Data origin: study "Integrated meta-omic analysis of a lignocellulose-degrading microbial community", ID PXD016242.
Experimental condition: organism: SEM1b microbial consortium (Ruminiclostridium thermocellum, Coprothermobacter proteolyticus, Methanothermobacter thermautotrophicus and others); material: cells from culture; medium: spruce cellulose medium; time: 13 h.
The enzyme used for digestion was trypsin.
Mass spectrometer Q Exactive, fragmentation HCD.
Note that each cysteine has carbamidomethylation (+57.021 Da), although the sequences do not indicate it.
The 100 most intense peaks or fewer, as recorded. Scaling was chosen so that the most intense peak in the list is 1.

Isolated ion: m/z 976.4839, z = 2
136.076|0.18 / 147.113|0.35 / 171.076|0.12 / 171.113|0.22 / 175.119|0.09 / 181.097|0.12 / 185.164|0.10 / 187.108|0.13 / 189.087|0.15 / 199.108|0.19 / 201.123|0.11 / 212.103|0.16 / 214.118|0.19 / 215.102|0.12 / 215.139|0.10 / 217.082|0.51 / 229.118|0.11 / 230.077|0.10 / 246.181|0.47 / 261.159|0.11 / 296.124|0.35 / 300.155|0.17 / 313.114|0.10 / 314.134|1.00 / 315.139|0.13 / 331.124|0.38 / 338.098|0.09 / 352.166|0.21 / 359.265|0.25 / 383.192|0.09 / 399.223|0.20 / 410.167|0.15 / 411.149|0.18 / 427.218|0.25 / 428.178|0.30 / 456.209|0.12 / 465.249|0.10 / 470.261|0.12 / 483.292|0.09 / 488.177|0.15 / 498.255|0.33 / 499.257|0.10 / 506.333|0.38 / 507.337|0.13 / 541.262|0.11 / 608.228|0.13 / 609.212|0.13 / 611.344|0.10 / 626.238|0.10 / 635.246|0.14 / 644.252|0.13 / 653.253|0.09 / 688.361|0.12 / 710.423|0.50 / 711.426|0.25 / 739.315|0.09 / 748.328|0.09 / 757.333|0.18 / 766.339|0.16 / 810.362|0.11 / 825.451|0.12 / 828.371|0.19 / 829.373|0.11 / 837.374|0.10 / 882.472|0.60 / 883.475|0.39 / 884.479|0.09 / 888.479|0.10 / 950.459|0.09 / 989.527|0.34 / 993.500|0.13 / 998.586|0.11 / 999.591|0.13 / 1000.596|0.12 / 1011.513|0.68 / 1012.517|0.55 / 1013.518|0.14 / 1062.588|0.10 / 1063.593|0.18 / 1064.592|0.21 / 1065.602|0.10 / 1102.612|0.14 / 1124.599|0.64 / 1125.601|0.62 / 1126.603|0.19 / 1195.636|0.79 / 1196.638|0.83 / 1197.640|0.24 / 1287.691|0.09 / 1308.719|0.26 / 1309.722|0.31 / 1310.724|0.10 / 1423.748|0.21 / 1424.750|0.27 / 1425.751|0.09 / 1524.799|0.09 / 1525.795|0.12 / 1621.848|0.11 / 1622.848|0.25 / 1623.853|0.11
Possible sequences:
1. TDNPTDLAIEGDGFFIVK 0.99
Modifications: none; Molecular formula: C88H134N20O30; Precursor error: -2.2 ppm; Protein match: Flagellar hook protein FlgE (Cthe_0474, A3DCN3); Organism: Acetivibrio thermocellus; Precursor neutral mass: 1950.953 Da; Order not fixed by the main ion series: T1-D2, G13-F14
Ions assigned: [(147.113, "y1"), (171.113, "int PT-CO"), (181.097, "int PT-H2O"), (189.087, "a2"), (199.108, "int PT"), (201.123, "int DL-CO"), (212.103, "int NP"), (217.082, "b2"), (229.118, "int DL"), (230.077, "int DN"), (246.181, "y2"), (261.159, "int FI"), (296.124, "int PTD-H2O"), (300.155, "int DLA"), (313.114, "b3-H2O"), (314.134, "int PTD"), (315.139, "int PTD 13C"), (331.124, "b3"), (352.166, "int GFF"), (359.265, "y3"), (410.167, "b4-H2O"), (411.149, "b4-NH3"), (427.218, "int PTDL"), (428.178, "b4"), (465.249, "int GFFI"), (498.255, "int PTDLA"), (499.257, "int PTDLA 13C"), (506.333, "y4"), (507.337, "y4 13C"), (611.344, "int PTDLAI"), (626.238, "b6-H2O"), (644.252, "b6"), (710.423, "y6"), (711.426, "y6 13C"), (757.333, "b7"), (810.362, "b8-H2O"), (825.451, "y7"), (828.371, "b8"), (829.373, "b8 13C"), (882.472, "y8"), (883.475, "y8 13C"), (884.479, "y8 13C2"), (993.500, "y9-H2O"), (1011.513, "y9"), (1012.517, "y9 13C"), (1013.518, "y9 13C2"), (1124.599, "y10"), (1125.601, "y10 13C"), (1126.603, "y10 13C2"), (1195.636, "y11"), (1196.638, "y11 13C"), (1197.640, "y11 13C2"), (1308.719, "y12"), (1309.722, "y12 13C"), (1310.724, "y12 13C2"), (1423.748, "y13"), (1424.750, "y13 13C"), (1425.751, "y13 13C2"), (1524.799, "y14"), (1525.795, "y14 13C"), (1621.848, "y15")]